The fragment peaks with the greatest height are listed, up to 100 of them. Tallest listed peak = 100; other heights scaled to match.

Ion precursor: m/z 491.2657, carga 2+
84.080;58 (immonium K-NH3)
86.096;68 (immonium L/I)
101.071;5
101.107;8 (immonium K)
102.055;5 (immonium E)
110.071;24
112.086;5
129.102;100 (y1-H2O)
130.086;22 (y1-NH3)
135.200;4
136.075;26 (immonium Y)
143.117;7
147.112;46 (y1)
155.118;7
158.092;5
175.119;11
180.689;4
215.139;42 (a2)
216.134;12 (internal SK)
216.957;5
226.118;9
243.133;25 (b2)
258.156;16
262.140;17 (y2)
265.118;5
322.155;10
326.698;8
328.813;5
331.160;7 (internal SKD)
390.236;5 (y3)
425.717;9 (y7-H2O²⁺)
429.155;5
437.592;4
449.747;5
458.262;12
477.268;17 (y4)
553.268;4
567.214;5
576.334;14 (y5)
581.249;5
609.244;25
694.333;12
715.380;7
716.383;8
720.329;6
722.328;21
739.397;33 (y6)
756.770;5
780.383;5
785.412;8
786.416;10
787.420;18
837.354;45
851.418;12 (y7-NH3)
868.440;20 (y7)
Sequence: IEYVSKDK
Assignment confidence: 99%
PTMs: none | Formula: C44H72N10O15 | Calculated mass: 980.5179 Da | Cleavages seen: 7 of 7 | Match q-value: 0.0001 | Observed mass: 980.517 Da

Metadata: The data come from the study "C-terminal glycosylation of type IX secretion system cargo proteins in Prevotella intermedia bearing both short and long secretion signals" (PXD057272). The sample originates from Prevotella intermedia ATCC 25611 = DSM 20706. Recorded for this sample: strain: ATCC 25611; medium: brain-heart infusion and tryptic soy broth with hemin, vitamin K and cysteine; time: 24 h growth. Digest: trypsin. Analysis was carried out on Orbitrap Fusion Lumos.